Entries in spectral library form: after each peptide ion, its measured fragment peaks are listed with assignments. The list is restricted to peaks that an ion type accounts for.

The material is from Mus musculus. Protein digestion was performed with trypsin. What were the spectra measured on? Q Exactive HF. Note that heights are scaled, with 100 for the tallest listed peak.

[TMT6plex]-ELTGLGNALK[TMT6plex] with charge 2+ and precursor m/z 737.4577
mz 230.170 abund 100 [intact tag]
mz 331.218 abund 17 [a1]
mz 359.213 abund 24 [b1]
mz 376.276 abund 48 [y1]
mz 444.302 abund 4 [a2]
mz 472.296 abund 10 [b2]
mz 489.360 abund 18 [y2]
mz 560.396 abund 4 [y3]
mz 573.345 abund 7 [b3]
mz 630.365 abund 9 [b4]
mz 657.419 abund 3 [y4-NH3]
mz 715.456 abund 4 [a5]
mz 731.459 abund 8 [y5]
mz 743.450 abund 4 [b5]
mz 800.470 abund 4 [b6]
mz 901.567 abund 5 [y7]
mz 914.514 abund 8 [b7]
mz 985.550 abund 7 [b8]
Confidence: very high, 99%

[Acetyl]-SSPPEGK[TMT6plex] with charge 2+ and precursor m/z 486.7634
mz 157.097 abund 19 [int. SP-CO]
mz 167.118 abund 3 [int. PP-CO]
mz 185.092 abund 4 [int. SP]
mz 195.113 abund 6 [int. PP]
mz 199.071 abund 5 [b2-H2O]
mz 199.108 abund 23 [int. PE-CO]
mz 227.103 abund 15 [int. PE]
mz 230.170 abund 55 [intact tag]
mz 284.124 abund 2 [int. PEG]
mz 321.194 abund 4 [y4-H2O(2+)]
mz 324.155 abund 3 [int. PPE]
mz 330.200 abund 48 [y4(2+)]
mz 376.276 abund 21 [y1]
mz 378.726 abund 14 [y5(2+)]
mz 433.297 abund 100 [y2]
mz 544.329 abund 13 [y3-H2O]
mz 562.340 abund 78 [y3]
mz 641.382 abund 5 [y4-H2O]
mz 659.392 abund 99 [y4]
mz 756.446 abund 4 [y5]
Confidence: very high, 98%

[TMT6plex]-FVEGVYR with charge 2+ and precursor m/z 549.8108
mz 120.081 abund 19 [F immonium]
mz 136.076 abund 60 [Y immonium]
mz 158.092 abund 19 [y1-NH3]
mz 175.119 abund 47 [y1]
mz 187.071 abund 3 [int. EG]
mz 229.118 abund 6 [int. VE]
mz 230.170 abund 100 [intact tag]
mz 286.139 abund 16 [int. VEG]
mz 321.155 abund 24 [y2-NH3]
mz 338.182 abund 6 [y2]
mz 349.243 abund 17 [a1]
mz 377.238 abund 36 [b1]
mz 448.312 abund 7 [a2]
mz 476.307 abund 21 [b2]
mz 477.245 abund 5 [y4-NH3]
mz 494.272 abund 29 [y4]
mz 577.355 abund 4 [a3]
mz 605.350 abund 21 [b3]
mz 623.315 abund 4 [y5]
mz 662.371 abund 55 [b4]
mz 722.382 abund 8 [y6]
mz 733.445 abund 16 [a5]
mz 761.439 abund 10 [b5]
Confidence: very high, 99%

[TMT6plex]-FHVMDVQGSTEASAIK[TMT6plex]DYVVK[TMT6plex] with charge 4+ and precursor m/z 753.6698
mz 120.081 abund 7 [F immonium]
mz 136.076 abund 4 [Y immonium]
mz 230.170 abund 100 [intact tag]
mz 231.098 abund 5 [int. TE]
mz 247.075 abund 5 [int. MD]
mz 257.652 abund 21 [b2(2+)]
mz 307.187 abund 18 [b3(2+)]
mz 346.143 abund 4 [int. VMD]
mz 349.244 abund 5 [a1]
mz 372.707 abund 5 [b4(2+)]
mz 376.276 abund 50 [y1]
mz 377.239 abund 23 [b1]
mz 430.220 abund 84 [b5(2+)]
mz 473.292 abund 4 [int. K[TMT6plex]D]
mz 475.344 abund 21 [y2]
mz 479.755 abund 5 [b6(2+)]
mz 486.303 abund 16 [a2]
mz 514.298 abund 86 [b2]
mz 543.784 abund 4 [b7(2+)]
mz 572.294 abund 4 [b8(2+)]
mz 574.413 abund 9 [y3]
mz 585.371 abund 5 [a3]
mz 586.376 abund 5 [int. IK[TMT6plex]D]
mz 605.385 abund 8 [y6(2+)]
mz 613.366 abund 23 [b3]
mz 661.926 abund 7 [y7(2+)]
mz 697.446 abund 8 [y8(2+)]
mz 737.476 abund 14 [y4]
mz 740.961 abund 10 [y9(2+)]
mz 744.406 abund 9 [b4]
mz 776.480 abund 10 [y10(2+)]
mz 852.503 abund 6 [y5]
mz 859.434 abund 43 [b5]
mz 958.502 abund 7 [b6]
mz 963.552 abund 4 [y14(2+)]
Confidence: very high, 99%

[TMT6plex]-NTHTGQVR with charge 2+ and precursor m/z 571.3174
mz 158.092 abund 23 [y1-NH3]
mz 175.119 abund 100 [y1]
mz 230.170 abund 85 [intact tag]
mz 257.161 abund 10 [y2-NH3]
mz 274.187 abund 9 [y2]
mz 287.135 abund 12 [int. TGQ]
mz 316.218 abund 11 [a1]
mz 342.187 abund 23 [b4(2+)]
mz 344.213 abund 49 [b1]
mz 361.692 abund 18 [b5-H2O(2+)]
mz 370.698 abund 12 [b5(2+)]
mz 417.265 abund 12 [a2]
mz 434.727 abund 36 [b6(2+)]
mz 445.261 abund 47 [b2]
mz 459.267 abund 26 [y4]
mz 554.325 abund 12 [a3]
mz 560.315 abund 24 [y5]
mz 582.319 abund 38 [b3]
mz 683.368 abund 9 [b4]
mz 697.374 abund 21 [y6]
mz 798.421 abund 27 [y7]
mz 868.446 abund 20 [b6]
Confidence: very high, 99%